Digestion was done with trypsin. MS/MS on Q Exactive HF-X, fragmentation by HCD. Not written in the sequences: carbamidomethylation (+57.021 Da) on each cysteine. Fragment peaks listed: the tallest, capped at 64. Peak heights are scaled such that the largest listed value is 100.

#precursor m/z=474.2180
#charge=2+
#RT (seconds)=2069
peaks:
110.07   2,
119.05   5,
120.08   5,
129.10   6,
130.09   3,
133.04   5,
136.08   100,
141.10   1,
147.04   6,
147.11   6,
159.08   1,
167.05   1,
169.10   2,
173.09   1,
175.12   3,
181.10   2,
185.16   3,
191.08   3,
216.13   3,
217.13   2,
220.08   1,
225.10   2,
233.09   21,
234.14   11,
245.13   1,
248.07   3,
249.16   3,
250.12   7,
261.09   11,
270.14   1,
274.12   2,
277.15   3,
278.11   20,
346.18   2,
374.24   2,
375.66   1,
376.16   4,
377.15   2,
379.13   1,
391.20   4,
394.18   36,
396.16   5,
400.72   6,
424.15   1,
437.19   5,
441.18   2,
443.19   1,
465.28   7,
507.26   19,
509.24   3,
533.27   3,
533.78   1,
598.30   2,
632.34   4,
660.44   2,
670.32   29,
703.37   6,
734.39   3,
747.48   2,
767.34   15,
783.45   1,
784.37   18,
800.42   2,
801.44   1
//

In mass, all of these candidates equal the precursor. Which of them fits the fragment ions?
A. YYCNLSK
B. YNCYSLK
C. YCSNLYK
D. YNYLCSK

The answer is YNYLCSK, option D. Matched ions (b and y): 3 for A, 4 for B, 2 for C and 8 for D.

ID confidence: very high
Fragment assignments: immonium Y = 136.08; y(3) = 394.18; y(5) = 670.32; b(2) = 278.11; y(4) = 507.26; y(6) = 784.37; y(6)-NH3 = 767.34; y(2) = 234.14; b(2)-NH3 = 261.09; a(2) = 250.12; y(1) = 147.11; y(1)-H2O = 129.10; immonium C(cam) = 133.04; internal YLC = 437.19; y(3)-H2O = 376.16; internal NYL = 391.20; y(1)-NH3 = 130.09; internal YL = 277.15; internal YL-CO = 249.16; y(2)-H2O = 216.13; internal CS = 248.07; y(3)-NH3 = 377.15; internal LC = 274.12; b(3) = 441.18; y(4)-H2O 2+ = 245.13; internal CS-CO = 220.08; b(3)-NH3 = 424.15